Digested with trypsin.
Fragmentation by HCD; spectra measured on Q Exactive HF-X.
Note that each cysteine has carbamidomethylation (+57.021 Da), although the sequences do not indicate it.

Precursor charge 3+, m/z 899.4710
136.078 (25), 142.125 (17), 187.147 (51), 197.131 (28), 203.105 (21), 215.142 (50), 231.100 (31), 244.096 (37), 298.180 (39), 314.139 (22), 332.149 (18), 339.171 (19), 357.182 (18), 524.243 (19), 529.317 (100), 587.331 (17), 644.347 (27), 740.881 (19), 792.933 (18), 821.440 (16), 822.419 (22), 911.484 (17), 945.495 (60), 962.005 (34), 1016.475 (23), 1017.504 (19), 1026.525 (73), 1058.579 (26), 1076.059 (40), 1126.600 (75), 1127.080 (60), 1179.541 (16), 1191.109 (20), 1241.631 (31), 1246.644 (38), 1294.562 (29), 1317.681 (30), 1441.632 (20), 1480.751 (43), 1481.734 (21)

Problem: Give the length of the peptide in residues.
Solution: Peptide length = 24 residues.

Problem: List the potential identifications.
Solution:
  LTTETVETDLIYAGMIGMIDPERK | confident, 99%

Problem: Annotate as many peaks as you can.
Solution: 136.078 (immonium Y), 187.147 (a2+), 197.131 (b2-H2O+), 203.105 (internal TT), 215.142 (b2+), 231.100 (internal TE), 298.180 (b3-H2O+), 314.139 (internal TTE-H2O), 332.149 (internal TTE), 529.317 (y4+), 644.347 (y5+), 740.881 (y13++), 911.484 (y16++), 945.495 (y8+), 962.005 (y17++), 1026.525 (y18++), 1058.579 (y9+), 1076.059 (y19++), 1191.109 (y21++), 1241.631 (y22++), 1246.644 (y11+), 1317.681 (y12+), 1480.751 (y13+)
Probably mixed in: ENLFDYYESIFDDK (2+, m/z 899.41): 244.096 (b2+), 357.182 (b3+), 524.243 (y4+), 1016.475 (y8+), 1179.541 (y9+), 1294.562 (y10+), 1441.632 (y11+)